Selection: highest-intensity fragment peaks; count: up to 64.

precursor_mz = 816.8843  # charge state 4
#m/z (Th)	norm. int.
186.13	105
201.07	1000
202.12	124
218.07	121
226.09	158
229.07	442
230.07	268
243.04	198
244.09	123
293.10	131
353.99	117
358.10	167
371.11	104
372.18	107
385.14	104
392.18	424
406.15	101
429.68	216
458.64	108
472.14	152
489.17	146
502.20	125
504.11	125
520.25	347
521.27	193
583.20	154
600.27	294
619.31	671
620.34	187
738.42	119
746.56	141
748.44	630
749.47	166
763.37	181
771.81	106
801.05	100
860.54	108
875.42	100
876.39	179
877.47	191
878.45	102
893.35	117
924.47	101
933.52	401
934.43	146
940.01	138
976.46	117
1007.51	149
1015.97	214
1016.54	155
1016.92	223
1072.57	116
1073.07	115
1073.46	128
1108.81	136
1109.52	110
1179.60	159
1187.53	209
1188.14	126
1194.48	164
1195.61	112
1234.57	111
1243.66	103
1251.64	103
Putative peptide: DIENQYETQITQIEHEVSSSGQEVQSSAK
Certainty: near certain
Theoretical neutral mass: 3263.5066 Da | Cleavages seen: 16 of 28 | From protein: Keratin, type I cytoskeletal 9 (KRT9, P35527) | Precursor neutral mass: 3263.508 Da | Stretches of unproven order: D1-I2, T8-Q9, T11-V17, A28-K29
Peak labels: a2 at 201.07 | y2 at 218.07 | b2 at 229.07 | b3 at 358.10 | y4 at 392.18 | b4 at 472.14 | y5-H2O at 502.20 | y5 at 520.25 | b5-NH3 at 583.20 | b5 at 600.27 | y6 at 619.31 | y6 isotope at 620.34 | y7 at 748.44 | y7 isotope at 749.47 | b6 at 763.37 | y8 at 876.39 | y9 at 933.52 | y9 isotope at 934.43 | y19^2+ at 1015.97 | y20^2+ at 1072.57 | y22^2+ at 1187.53 | y12 at 1194.48 | y12 isotope at 1195.61 | b10 at 1234.57 | y23^2+ at 1251.64

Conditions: The biological source of the sample is Arabidopsis thaliana. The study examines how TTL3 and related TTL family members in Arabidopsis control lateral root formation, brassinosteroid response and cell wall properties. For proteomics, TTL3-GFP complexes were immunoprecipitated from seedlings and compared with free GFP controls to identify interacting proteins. Experimental condition: material: seedlings (2-week-old); extract: anti-GFP immunoprecipitate. Peptides were produced with trypsin as the protease. The mass spectrometer was Orbitrap Fusion. The fragment scans are low resolution (about ±0.5 m/z).